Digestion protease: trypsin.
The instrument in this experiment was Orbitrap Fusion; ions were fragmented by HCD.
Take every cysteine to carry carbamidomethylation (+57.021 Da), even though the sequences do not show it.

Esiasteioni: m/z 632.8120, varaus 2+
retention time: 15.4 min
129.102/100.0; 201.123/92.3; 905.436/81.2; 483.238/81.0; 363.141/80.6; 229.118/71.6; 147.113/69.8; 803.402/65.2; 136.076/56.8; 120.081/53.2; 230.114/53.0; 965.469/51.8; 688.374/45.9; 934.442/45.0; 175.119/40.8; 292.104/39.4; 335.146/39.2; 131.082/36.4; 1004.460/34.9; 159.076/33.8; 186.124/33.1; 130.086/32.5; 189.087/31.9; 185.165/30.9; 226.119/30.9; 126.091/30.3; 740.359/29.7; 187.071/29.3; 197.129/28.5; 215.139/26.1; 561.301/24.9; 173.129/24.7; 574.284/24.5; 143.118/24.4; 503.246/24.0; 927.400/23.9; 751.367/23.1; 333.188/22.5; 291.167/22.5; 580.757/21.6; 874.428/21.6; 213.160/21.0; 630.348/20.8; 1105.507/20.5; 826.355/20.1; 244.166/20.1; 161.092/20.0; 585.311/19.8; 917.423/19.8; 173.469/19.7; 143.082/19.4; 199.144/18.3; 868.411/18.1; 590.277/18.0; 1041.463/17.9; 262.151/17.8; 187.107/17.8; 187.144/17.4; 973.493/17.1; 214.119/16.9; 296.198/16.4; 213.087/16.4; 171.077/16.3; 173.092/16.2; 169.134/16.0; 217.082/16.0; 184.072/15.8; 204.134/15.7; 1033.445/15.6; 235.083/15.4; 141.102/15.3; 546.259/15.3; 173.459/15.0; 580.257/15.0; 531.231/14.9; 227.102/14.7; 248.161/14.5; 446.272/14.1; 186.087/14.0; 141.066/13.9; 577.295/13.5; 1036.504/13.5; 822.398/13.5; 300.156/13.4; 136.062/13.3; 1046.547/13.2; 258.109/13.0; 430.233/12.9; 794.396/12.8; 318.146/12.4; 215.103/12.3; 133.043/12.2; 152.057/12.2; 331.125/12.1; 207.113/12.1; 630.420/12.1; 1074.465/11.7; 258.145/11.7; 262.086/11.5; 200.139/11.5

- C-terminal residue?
  K (lysine).

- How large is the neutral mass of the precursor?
  Evaluating 2 × (m/z − 1.00728) gives 1263.609 Da.

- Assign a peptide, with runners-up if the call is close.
  1. DLAPQYTSNQK, probability 0.99

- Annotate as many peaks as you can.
  y1-H2O (129.102), y1-NH3 (130.086), immonium Y (136.076), y1 (147.113), a2 (201.123), b2 (229.118), y2-NH3 (258.145), b3 (300.156), y8 2+ (483.238), y5 (577.295), y6 (740.359), y7 (868.411), y8 (965.469), y9 (1036.504)

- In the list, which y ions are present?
  y1, y5, y6, y7, y8 and y9.